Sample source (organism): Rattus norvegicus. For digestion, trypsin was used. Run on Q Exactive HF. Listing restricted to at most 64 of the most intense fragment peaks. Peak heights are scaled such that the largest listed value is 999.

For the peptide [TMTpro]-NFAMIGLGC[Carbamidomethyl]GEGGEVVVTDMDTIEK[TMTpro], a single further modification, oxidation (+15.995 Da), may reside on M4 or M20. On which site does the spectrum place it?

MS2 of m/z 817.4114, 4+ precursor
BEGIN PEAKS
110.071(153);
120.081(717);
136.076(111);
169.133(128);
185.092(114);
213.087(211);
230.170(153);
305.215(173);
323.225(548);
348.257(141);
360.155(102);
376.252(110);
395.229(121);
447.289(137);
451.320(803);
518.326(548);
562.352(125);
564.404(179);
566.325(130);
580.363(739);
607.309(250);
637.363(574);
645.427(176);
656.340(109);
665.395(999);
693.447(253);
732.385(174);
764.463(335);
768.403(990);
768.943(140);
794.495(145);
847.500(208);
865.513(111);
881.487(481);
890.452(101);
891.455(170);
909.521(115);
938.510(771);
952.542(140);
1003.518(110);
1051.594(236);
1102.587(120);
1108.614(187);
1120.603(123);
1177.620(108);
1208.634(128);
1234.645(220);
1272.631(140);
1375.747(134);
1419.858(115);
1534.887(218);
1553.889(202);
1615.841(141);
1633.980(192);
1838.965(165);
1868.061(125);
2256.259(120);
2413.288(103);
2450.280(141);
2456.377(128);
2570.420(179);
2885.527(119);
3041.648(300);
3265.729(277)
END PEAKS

Supporting ion data: b4 at 768.403, b5 at 881.487 and b6 at 938.510. Fit: M20, not M4. [TMTpro]-NFAMIGLGC[Carbamidomethyl]GEGGEVVVTDM[Oxidation]DTIEK[TMTpro], modified at M20.

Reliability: 95%
Not ruled out: [TMTpro]-NFAMIGLGC[Carbamidomethyl]GEGGEITVTDMDTIEK[TMTpro] (confidence 5%)
Assignments for the first candidate:
  451.320 y1 +K[TMTpro]
  580.363 y2 +E
  693.447 y3 +I
  794.495 y4 +T
  909.521 y5 +D
  1272.631 y8 +TDM[Oxidation]
  566.325 b2 +[TMTpro]-NF
  637.363 b3 +A
  768.403 b4 +M
  881.487 b5 +I
  938.510 b6 +G
  1051.594 b7 +L
  1108.614 b8 +G
  562.352 y2-H2O
  1208.634 y8-CH4SO
  120.081 imm(F)
  305.215 intact tag